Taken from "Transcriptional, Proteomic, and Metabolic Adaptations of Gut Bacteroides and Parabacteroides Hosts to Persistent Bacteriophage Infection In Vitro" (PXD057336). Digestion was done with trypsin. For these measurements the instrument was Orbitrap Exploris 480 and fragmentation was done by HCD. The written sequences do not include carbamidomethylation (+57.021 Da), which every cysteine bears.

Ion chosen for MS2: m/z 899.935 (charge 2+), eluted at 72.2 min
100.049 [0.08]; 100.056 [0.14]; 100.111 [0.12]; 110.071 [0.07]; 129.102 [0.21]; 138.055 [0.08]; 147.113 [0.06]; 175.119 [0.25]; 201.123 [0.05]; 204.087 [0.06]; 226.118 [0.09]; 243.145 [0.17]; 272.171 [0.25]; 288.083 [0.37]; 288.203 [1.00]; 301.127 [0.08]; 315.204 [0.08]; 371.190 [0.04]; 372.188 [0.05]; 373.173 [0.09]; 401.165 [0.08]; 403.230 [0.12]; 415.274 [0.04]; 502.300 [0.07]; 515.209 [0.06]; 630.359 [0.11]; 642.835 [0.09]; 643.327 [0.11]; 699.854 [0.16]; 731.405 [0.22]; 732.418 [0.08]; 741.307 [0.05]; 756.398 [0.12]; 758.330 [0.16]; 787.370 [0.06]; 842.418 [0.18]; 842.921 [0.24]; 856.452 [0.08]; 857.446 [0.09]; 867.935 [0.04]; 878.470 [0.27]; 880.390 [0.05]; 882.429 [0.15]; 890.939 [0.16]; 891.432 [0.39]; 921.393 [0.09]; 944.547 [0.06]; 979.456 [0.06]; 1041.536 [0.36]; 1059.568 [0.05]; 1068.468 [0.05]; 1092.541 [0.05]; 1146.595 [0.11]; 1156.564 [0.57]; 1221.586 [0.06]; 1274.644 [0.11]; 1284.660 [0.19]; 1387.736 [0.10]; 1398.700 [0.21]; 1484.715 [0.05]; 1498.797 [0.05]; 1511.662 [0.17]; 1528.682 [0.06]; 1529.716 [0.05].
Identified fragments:
175.119: y1 +R
288.203: y2 +I
403.230: y3 +D
502.300: y4 +V
630.359: y5 +Q
731.405: y6 +T
878.470: y7 +F
1041.536: y8 +Y
1156.564: y9 +D
1284.660: y10 +K
642.835: y10 2+
1398.700: y11 +N
699.854: y11 2+
756.398: y12 2+ +I
842.418: y14 2+ +GD
288.083: b3 +DGD
401.165: b4 +I
515.209: b5 +N
758.330: b7 +KD
921.393: b8 +Y
1068.468: b9 +F
1511.662: b13
741.307: b7-NH3
373.173: a4
243.145: internal NK
842.921: y14 2+ M+1
Interpretation: DGDINKDYFTQVDIR
Posterior probability: 0.99
Mods: none
Chemical formula: C78H119N21O28
Theoretical neutral mass: 1797.8533 Da
Explained intensity: 61%
Cleavages seen: 13 of 14
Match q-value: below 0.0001
Observed mass: 1797.855 Da